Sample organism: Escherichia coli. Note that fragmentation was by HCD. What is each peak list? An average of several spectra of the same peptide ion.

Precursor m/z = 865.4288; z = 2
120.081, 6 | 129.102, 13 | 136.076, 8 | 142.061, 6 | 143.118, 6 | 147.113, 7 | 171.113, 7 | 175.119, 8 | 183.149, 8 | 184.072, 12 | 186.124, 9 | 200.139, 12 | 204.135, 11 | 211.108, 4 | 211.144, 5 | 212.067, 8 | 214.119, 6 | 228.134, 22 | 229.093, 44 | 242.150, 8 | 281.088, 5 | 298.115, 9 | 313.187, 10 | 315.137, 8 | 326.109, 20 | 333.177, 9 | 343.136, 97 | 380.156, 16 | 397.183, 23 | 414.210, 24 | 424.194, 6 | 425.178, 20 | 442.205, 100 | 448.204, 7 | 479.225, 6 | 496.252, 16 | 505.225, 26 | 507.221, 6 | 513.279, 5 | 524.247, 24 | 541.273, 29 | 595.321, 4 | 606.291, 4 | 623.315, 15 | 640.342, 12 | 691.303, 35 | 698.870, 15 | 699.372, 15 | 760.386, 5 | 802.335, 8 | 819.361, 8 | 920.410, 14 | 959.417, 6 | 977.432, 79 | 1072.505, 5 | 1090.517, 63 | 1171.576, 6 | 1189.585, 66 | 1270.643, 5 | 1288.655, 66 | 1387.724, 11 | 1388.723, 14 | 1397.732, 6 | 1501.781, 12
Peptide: (cam)-GNNVVVLGTQWGDEGK (firm, 99%)
Modifications: carbamidomethylation on the N-terminus | Formula: C74H116N22O26 | Calculated monoisotopic mass: 1728.8431 Da | Matched intensity: 78% | Protein: Adenylosuccinate synthetase (purA, P0A7D4) | Organism: Escherichia coli | Stretches of unproven order: G1-N2
Fragment ions:
120.081, 6 [none] | 129.102, 13 [y1-18] | 136.076, 8 [none] | 142.061, 6 [none] | 143.118, 6 [int(LG-28)] | 147.113, 7 [y1] | 171.113, 7 [int(LG)] | 175.119, 8 [none] | 183.149, 8 [none] | 184.072, 12 [none] | 186.124, 9 [y2-18] | 200.139, 12 [none] | 204.135, 11 [y2] | 211.108, 4 [none] | 211.144, 5 [none] | 212.067, 8 [b2-17] | 214.119, 6 [int(NV)] | 228.134, 22 [none] | 229.093, 44 [b2] | 242.150, 8 [none] | 281.088, 5 [none] | 298.115, 9 [none] | 313.187, 10 [int(NVV)] | 315.137, 8 [none] | 326.109, 20 [b3-17] | 333.177, 9 [y3] | 343.136, 97 [b3] | 380.156, 16 [none] | 397.183, 23 [none] | 414.210, 24 [a4] | 424.194, 6 [b4-18] | 425.178, 20 [b4-17] | 442.205, 100 [b4] | 448.204, 7 [y4] | 479.225, 6 [none] | 496.252, 16 [none] | 505.225, 26 [y5] | 507.221, 6 [none] | 513.279, 5 [a5] | 524.247, 24 [b5-17] | 541.273, 29 [b5] | 595.321, 4 [none] | 606.291, 4 [none] | 623.315, 15 [b6-17] | 640.342, 12 [b6] | 691.303, 35 [y6] | 698.870, 15 [none] | 699.372, 15 [none] | 760.386, 5 [none] | 802.335, 8 [y7-17] | 819.361, 8 [y7] | 920.410, 14 [y8] | 959.417, 6 [y9-18] | 977.432, 79 [y9] | 1072.505, 5 [y10-18] | 1090.517, 63 [y10] | 1171.576, 6 [y11-18] | 1189.585, 66 [y11] | 1270.643, 5 [y12-18] | 1288.655, 66 [y12] | 1387.724, 11 [y13] | 1388.723, 14 [y13+i] | 1397.732, 6 [none] | 1501.781, 12 [none]